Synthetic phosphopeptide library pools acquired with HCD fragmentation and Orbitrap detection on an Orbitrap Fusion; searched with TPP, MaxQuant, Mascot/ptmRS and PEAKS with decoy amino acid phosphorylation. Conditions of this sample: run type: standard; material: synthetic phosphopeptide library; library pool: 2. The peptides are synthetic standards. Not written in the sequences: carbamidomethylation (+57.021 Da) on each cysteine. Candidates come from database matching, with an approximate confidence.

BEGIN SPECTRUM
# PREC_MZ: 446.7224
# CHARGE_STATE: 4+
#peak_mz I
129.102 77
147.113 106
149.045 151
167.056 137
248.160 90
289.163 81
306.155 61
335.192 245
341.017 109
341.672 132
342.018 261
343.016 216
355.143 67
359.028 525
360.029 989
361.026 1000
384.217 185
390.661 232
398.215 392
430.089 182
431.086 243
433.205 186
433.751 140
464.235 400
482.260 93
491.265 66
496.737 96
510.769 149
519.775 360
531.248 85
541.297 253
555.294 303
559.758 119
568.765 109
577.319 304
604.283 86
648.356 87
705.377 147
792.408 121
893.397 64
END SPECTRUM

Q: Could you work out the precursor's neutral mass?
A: Subtract 1.00728 from the m/z and multiply the result by 4: 1782.860 Da.

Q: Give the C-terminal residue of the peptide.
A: Lysine, K.

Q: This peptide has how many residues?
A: 17 residues long.

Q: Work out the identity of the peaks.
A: 147.113 is y(1) +K, 248.160 is y(2) +T, 335.192 is y(3) +S, 464.235 is y(4) +E, 577.319 is y(5) +L, 289.163 is y(5)²⁺, 648.356 is y(6) +A, 705.377 is y(7) +G, 792.408 is y(8) +S, 355.143 is b(6)²⁺, 390.661 is b(7)²⁺ +A, 893.397 is b(8) +L, 496.737 is b(9)²⁺ +V, 568.765 is b(11)²⁺ +SG, 604.283 is b(12)²⁺ +A, 129.102 is y(1)-H2O, 306.155 is b(6)-H3PO4²⁺, 341.672 is b(7)-H3PO4²⁺, 398.215 is b(8)-H3PO4²⁺, 491.265 is b(10)-H3PO4²⁺, 531.248 is b(10)-H2O²⁺, 519.775 is b(11)-H3PO4²⁺, 559.758 is b(11)-H2O²⁺, 555.294 is b(12)-H3PO4²⁺

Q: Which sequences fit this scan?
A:
- GRGS[+79.9663]RDALVSGALESTK 99%